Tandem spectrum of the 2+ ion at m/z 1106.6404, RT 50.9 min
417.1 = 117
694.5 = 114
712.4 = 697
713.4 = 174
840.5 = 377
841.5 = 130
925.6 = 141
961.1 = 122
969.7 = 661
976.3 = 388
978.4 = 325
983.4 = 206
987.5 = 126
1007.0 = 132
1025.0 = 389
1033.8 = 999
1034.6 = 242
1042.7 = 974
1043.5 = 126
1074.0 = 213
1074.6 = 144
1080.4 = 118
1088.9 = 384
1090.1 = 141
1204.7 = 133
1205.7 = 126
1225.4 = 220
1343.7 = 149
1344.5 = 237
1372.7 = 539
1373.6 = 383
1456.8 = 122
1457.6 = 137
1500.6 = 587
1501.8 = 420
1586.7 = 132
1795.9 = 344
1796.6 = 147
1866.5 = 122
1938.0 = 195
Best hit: KKELQELNELFKPVVAAQK
Conf.: almost certain
Modified residues: none
Theoretical neutral mass: 2211.2627 Da
Mass error: +1.6 ppm
Intensity explained: 66%
Bonds covered: 10 of 18
Species: Homo sapiens
Observed mass: 2211.266 Da
Order not fixed by the main ion series: E3-E6, E9-L10, P13-V15, Q18-K19
Explained peaks: 417.1 y4, 694.5 y7-H2O, 712.4 y7, 713.4 y7 M+1, 840.5 y8, 969.7 b17 2+ or y17-H2O 2+, 978.4 y17 2+, 983.4 b8, 987.5 y9, 1033.8 b18 2+ or y18-H2O 2+, 1042.7 y18 2+, 1343.7 y12, 1372.7 b11, 1373.6 b11 M+1, 1456.8 y13, 1500.6 b12, 1501.8 b12 M+1, 1795.9 b15, 1938.0 b17

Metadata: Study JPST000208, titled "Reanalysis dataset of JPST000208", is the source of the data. Biological source: Homo sapiens. Conditions of this sample: material: cultured cells; health: colorectal cancer; mixed cell lines: SW480 (non-metastatic) and SW620 (metastatic). Protein cleavage by trypsin. Analysis was carried out on LTQ Orbitrap Velos. The fragment scans are low resolution (about ±0.5 m/z).